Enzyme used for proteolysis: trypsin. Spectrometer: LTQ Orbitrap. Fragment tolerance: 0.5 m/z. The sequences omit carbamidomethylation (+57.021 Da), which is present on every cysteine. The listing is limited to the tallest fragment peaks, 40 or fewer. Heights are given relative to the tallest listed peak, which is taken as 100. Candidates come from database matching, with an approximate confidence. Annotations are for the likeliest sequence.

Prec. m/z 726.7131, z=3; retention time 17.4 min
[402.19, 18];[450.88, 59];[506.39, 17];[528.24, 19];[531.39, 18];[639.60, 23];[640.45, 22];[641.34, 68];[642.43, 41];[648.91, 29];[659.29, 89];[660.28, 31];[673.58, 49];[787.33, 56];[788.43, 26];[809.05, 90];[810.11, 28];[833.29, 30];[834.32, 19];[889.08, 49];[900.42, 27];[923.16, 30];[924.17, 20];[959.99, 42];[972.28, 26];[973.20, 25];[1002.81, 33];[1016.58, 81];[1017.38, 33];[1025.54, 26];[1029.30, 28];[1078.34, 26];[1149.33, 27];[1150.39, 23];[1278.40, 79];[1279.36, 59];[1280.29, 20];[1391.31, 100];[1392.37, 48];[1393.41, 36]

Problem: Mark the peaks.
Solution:
mz,ion
402.19,y4
450.88,y8 2+
506.39,y9-H2O 2+
639.60,b11 2+
648.91,y17 3+
659.29,y6
660.28,y6 M+1
673.58,y12 2+
787.33,y7
788.43,y7 M+1
809.05,y14 2+
833.29,b7
834.32,b7 M+1
889.08,b15 2+
900.42,y8
923.16,y16 2+
959.99,b17 2+
972.28,y17 2+
1016.58,b18 2+
1078.34,b9
1149.33,b10
1150.39,b10 M+1
1278.40,b11
1279.36,b11 M+1

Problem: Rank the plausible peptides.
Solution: FSVLDRDNMAEIKQEAAIK
Chance of being right: 99%
Other possibilities: none

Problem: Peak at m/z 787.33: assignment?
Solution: m/z 787.33 is labelled y7, which refers to the last 7 residues (KQEAAIK), charge 1+.

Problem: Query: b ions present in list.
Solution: b7, b9, b10, b11, b15, b17 and b18.

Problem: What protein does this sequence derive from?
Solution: CsgG/HfaB family protein (C0Q88_08705, A0A2A4A9R8, Ralstonia pickettii), residues 91 to 109.